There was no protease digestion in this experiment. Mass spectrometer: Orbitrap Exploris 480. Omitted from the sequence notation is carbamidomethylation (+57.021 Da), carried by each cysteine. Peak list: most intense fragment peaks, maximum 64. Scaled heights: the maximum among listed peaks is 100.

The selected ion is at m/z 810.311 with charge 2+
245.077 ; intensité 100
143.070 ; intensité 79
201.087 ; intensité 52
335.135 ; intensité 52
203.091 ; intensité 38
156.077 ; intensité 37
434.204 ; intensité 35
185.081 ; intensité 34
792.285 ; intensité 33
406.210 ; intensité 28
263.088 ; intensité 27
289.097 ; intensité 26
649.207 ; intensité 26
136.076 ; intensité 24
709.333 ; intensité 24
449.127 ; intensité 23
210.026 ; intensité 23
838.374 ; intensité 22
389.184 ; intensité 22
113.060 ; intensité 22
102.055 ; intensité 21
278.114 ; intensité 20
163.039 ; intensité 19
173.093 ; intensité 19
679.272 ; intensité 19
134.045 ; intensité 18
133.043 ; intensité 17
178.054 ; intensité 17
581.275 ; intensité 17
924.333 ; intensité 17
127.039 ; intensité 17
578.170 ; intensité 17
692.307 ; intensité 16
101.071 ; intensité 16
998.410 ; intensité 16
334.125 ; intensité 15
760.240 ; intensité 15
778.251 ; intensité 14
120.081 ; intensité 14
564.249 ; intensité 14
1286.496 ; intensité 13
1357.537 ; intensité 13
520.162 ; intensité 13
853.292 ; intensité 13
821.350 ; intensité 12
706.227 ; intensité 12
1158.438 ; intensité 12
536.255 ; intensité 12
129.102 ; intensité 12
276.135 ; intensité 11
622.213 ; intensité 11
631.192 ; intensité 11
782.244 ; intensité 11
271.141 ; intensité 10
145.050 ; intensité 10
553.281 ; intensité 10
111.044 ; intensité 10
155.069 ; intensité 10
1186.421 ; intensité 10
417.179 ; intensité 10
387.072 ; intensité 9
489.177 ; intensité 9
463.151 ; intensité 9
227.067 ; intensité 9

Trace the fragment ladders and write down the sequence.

The precursor at m/z 810.311 with charge 2+ has a neutral mass of 1618.607 Da.

From the C-terminus, the y series, with water plus one proton (19.018) as its origin:
y1 134.045: +115.027 = D
y2 263.088: +129.043 = E
y3 334.125: +71.037 = A
y5 622.213: +288.088 = a gap (could be C(+57.02) + Q, in either order)
y6 782.244: +160.031 = C(+57.02)
y ion 1186.421: +404.177 = a gap, left open
What is left from the last y ion to MH+: 433.19 = a gap, left open

Start at 1.007 (a proton) and follow the b series from the N-terminus:
b2 278.114: +277.107 = a gap (could be N + Y, in either order)
b3 335.135: +57.021 = G
b4 434.204: +99.069 = V
b5 581.275: +147.071 = F
b6 709.333: +128.058 = Q
b7 838.374: +129.041 = E
b8 998.410: +160.036 = C(+57.02)
b9 1158.438: +160.028 = C(+57.02)
b10 1286.496: +128.058 = Q
b11 1357.537: +71.041 = A
Interval from the last b ion to the full peptide (MH+ less H2O): 244.07 = a gap (could be D + E, in either order)

These steps get as far as {277.107}GVFQECCQAED, leaving the gaps open.

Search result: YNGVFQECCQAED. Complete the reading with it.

277.107 Da is YN, whose residues add up to 277.106.
Total: 1618.603 Da calculated, 1618.607 Da from the precursor.

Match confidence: 99%
Marked peaks: 101.071 (imm Q) | 102.055 (imm E) | 120.081 (imm F) | 133.043 (imm C(cam)) | 134.045 (y1) | 136.076 (imm Y) | 245.077 (y2-H2O) | 263.088 (y2) | 271.141 (NGV internal) | 278.114 (b2) | 334.125 (y3) | 335.135 (b3) | 406.210 (a4) | 417.179 (b4-NH3) | 434.204 (b4) | 449.127 (CCQ internal) | 489.177 (CQAE internal) | 520.162 (CCQA internal) | 553.281 (a5) | 564.249 (b5-NH3) | 578.170 (QECC internal) | 581.275 (b5) | 622.213 (y5) | 692.307 (b6-NH3) | 709.333 (b6) | 782.244 (y6) | 821.350 (b7-NH3) | 838.374 (b7) | 998.410 (b8) | 1158.438 (b9) | 1186.421 (y9) | 1286.496 (b10) | 1357.537 (b11)